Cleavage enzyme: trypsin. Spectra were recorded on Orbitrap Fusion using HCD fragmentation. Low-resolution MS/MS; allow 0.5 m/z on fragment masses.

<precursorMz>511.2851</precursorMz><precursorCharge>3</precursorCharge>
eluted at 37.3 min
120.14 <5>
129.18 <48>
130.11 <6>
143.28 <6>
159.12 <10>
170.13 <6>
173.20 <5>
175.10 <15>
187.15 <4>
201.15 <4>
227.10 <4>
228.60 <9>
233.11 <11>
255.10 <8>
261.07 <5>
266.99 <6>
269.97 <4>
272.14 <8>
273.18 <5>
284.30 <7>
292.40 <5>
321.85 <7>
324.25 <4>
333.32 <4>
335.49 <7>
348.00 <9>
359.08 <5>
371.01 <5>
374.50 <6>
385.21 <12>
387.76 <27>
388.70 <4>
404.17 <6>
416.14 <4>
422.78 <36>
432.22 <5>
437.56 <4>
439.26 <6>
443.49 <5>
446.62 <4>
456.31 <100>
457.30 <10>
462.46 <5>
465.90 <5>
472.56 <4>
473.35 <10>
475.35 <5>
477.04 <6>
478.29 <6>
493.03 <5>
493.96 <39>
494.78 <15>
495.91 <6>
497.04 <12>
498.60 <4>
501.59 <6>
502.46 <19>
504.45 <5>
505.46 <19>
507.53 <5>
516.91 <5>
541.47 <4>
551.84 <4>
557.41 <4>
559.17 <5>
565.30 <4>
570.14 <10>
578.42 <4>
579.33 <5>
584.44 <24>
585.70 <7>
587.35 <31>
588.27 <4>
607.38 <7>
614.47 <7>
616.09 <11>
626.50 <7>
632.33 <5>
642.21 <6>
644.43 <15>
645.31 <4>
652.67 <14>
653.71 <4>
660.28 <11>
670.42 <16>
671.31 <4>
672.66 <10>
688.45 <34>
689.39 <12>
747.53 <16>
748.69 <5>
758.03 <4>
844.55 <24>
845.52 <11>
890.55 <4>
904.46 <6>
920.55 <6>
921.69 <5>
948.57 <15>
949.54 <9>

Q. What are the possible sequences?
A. RLDAMTPYKPALR (prob. 99%)

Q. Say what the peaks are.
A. 175.10 y1; 584.44 y5; 747.53 y6; 844.55 y7; 422.78 y7^2+; 473.35 y8^2+; 385.21 b3; 948.57 b8; 129.18 a1; 228.60 b4^2+ or y4^2+; 456.31 y4 or b4; 587.35 b5 or b10^2+; 670.42 b6-H2O or b12-H2O^2+; 688.45 y12^2+ or b6; 505.46 precursor-H2O^3+; 748.69 y6 iso1; 845.52 y7 iso1; 949.54 b8 iso1